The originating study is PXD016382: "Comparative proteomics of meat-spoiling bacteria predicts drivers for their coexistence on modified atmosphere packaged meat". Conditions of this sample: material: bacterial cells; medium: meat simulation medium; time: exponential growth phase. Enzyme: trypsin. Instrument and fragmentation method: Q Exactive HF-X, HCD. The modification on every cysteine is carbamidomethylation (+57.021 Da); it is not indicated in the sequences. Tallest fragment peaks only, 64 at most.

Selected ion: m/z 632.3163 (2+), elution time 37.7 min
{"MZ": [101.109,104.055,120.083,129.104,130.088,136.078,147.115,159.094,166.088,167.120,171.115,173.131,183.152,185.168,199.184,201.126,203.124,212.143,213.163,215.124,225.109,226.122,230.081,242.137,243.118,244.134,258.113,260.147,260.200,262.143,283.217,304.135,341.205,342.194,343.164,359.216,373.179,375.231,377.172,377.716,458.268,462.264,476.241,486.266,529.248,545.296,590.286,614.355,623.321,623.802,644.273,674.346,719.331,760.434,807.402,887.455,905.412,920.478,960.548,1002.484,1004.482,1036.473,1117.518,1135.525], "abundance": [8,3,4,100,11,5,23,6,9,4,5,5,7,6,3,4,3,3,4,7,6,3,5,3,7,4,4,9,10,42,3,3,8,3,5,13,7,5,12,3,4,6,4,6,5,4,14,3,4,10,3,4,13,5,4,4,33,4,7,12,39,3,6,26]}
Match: KMVWENVDDK, almost certain, 99%
PTMs: none
Precursor error: +17.0 ppm
Backbone bonds with an ion: 9 of 9
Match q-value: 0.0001
Organism: Brochothrix thermosphacta
Measured neutral mass: 1262.618 Da
Stretches of unproven order: none
Ion assignments: 101.109 is a1+ | 104.055 is immonium M | 129.104 is y1-H2O+ | 130.088 is y1-NH3+ | 147.115 is y1+ | 159.094 is immonium W | 242.137 is b2-H2O+ | 243.118 is b2-NH3+ | 244.134 is y2-H2O+ | 260.147 is b2+ | 262.143 is y2+ | 341.205 is b3-H2O+ | 343.164 is int ENV | 359.216 is b3+ | 377.172 is y3+ | 476.241 is y4+ | 529.248 is int VWEN | 545.296 is b4+ | 590.286 is y5+ | 623.802 is p-NH3++ | 674.346 is b5+ | 719.331 is y6+ | 887.455 is b7+ | 905.412 is y7+ | 1002.484 is b8+ | 1004.482 is y8+ | 1117.518 is b9+ | 1135.525 is y9+